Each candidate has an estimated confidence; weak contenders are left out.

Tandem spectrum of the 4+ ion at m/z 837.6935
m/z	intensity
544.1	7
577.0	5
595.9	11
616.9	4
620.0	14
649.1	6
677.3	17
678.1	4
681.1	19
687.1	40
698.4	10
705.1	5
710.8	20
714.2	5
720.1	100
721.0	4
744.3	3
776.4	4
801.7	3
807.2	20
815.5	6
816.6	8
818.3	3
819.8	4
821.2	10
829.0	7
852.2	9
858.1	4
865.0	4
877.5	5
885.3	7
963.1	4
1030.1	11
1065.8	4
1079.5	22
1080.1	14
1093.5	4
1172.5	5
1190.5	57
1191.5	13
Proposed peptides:
1. (tmt)-RPALPVQLQYPHVESNVPSETVSEASQR 0.99
Elemental formula: C143[13C]4H236N41[15N]O47 | Precursor error: -0.7 ppm | Matched intensity: 62% | Protein: Centriolar and ciliogenesis-associated protein HYLS1 (HYLS1, Q96M11) | Residues the ladder does not order: R1-Q9, P11-H12, E14-N16, S19-E20, S23-R28
Ions assigned: [(595.9, "y11(2+)"), (616.9, "b9(2+)"), (677.3, "y6"), (678.1, "y6+i"), (687.1, "b16(3+)"), (698.4, "b10(2+)"), (720.1, "b17(3+)"), (776.4, "y7"), (815.5, "b12(2+)"), (865.0, "b13(2+)"), (877.5, "y8"), (1030.1, "b16(2+)"), (1079.5, "b17(2+)"), (1093.5, "y10"), (1190.5, "y11"), (1191.5, "y11+i")]

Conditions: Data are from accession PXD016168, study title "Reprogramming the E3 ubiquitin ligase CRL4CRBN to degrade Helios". Taxon: Homo sapiens. Conditions of this sample: run type: fraction series; strain: Jurkat; material: cells; health: T-cell acute lymphoblastic leukemia cell line; time: 4 hours; tmt channels: vehicle (DMSO) x3, ALV1 1 µM, ALV2 1 µM; fraction: 5. Proteins were proteolysed with trypsin. Setup: Orbitrap Fusion Lumos, CID. Fragment tolerance: 0.5 m/z.